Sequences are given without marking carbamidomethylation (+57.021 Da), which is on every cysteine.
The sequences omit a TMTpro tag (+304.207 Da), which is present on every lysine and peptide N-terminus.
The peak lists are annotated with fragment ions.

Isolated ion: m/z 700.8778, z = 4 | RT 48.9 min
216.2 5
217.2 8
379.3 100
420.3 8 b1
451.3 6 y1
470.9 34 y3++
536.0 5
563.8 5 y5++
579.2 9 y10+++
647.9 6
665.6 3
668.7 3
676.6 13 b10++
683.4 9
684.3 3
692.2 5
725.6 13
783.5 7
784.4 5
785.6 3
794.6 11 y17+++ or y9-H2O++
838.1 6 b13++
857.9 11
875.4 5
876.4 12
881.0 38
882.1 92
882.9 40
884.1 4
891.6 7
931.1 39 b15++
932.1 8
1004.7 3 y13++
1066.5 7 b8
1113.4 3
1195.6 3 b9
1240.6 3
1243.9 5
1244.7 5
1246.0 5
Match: DSQSASGEERPPEADGKK (almost certain)
Theoretical neutral mass: 2799.4821 Da; Precursor error: +0.0 ppm; Explained intensity: 26%; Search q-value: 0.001; Organism: Homo sapiens; Residues the ladder does not order: S2-A5, S6-E8, P11-E13, A14-D15, G16-K17

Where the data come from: Material from Homo sapiens was analysed. Sample details: strain: HEK293; material: streptavidin pulldown of cell lysate; extract: biotinylated proteins (BASU proximity labelling, streptavidin enrichment); mixed conditions: ZIKV sfRNA-BoxB or control RNA motif, Zika virus or mock infection. Peptides were generated by digestion with trypsin. Precursors were fragmented using CID; instrument: Q Exactive HF. Expect fragment mass errors of up to 0.5 m/z.